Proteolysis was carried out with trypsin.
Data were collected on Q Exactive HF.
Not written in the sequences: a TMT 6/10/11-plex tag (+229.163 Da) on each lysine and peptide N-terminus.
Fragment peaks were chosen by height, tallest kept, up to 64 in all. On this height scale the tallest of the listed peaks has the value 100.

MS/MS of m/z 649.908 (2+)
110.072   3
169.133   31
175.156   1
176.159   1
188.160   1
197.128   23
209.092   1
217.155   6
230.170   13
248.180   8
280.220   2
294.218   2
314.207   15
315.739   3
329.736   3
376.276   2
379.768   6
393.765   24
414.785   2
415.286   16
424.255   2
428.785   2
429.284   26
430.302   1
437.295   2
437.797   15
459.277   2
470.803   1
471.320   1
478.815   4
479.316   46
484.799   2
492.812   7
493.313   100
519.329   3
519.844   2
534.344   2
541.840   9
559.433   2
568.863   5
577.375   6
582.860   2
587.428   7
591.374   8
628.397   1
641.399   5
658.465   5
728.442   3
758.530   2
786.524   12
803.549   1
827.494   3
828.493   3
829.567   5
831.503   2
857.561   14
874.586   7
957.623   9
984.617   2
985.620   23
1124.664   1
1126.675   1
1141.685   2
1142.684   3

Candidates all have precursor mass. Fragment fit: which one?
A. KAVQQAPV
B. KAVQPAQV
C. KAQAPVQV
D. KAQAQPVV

KAQAQPVV, candidate D.

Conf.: 99%
Peaks accounted for:
y2+ 217.155
y3+ 314.207
b1+ 587.428
b2+ 658.465
b3+ 786.524
b4+ 857.561
b4++ 429.284
b5+ 985.620
b5++ 493.313
b6++ 541.840
b7++ 591.374
y4-H2O+ 424.255
b5-NH3++ 484.799
b7-NH3++ 582.860
a1+ 559.433
a3+ 758.530
a4+ 829.567
a5+ 957.623
precursor-NH3++ 641.399
PV-CO internal 169.133
PV internal 197.128
tag ion 230.170